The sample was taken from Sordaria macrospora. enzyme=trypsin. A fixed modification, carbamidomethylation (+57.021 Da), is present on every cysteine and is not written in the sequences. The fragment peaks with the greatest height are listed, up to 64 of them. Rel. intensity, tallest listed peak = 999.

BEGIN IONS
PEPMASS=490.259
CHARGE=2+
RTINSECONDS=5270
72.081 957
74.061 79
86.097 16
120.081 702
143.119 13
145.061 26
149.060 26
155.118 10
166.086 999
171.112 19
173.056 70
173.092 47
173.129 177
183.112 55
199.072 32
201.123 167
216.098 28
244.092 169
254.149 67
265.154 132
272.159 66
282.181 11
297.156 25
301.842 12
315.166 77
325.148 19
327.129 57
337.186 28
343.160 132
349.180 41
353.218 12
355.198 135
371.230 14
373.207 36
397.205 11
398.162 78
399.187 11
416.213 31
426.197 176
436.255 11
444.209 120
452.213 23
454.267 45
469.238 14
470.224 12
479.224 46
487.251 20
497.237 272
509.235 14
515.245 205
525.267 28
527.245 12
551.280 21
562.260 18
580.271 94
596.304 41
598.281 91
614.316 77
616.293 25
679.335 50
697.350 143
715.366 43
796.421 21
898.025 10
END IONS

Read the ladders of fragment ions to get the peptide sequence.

The precursor's neutral mass is 978.503 Da, given m/z 490.259 and charge 2+.

From a start of one proton (1.007), the b ions read from the N-terminal end:
b2 173.056: +172.049 = a gap that fits D + G (order open)
b3 244.092: +71.036 = A
b4 343.160: +99.068 = V
b5 444.209: +101.049 = T
b6 515.245: +71.036 = A
b7 614.316: +99.071 = V
b8 715.366: +101.050 = T
Interval from the last b ion to the full peptide (MH+ less H2O): 246.13 = a gap that fits F + V (order open)

These singly charged ions give only part of the sequence: [gap 172.049]AVTAVT[gap 246.13].

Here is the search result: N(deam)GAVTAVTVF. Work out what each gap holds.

N(deam)G weighs 172.048, for the gap of 172.049.
VF weighs 246.137, for the gap of 246.13.
Total: 978.502 Da calculated, 978.503 Da from the precursor.

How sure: firm, 99%
Explained peaks:
ion	m/z
Imm-V	72.081
Imm-T	74.061
Imm-F	120.081
internal AV-CO	143.119
a2	145.061
y1	166.086
internal AV	171.112
b2	173.056
internal TA	173.092
internal VT-CO	173.129
internal VT-H2O	183.112
internal VT	201.123
a3	216.098
b3	244.092
internal AVT-H2O	254.149
y2	265.154
internal AVT	272.159
a4	315.166
b4-H2O	325.148
b4	343.160
internal VTAV	371.230
internal TAVT	373.207
a5	416.213
b5-H2O	426.197
b5	444.209
a6	487.251
b6-H2O	497.237
b6	515.245
b7-H2O	596.304
b7	614.316
b8-H2O	697.350
b8	715.366
b9-H2O	796.421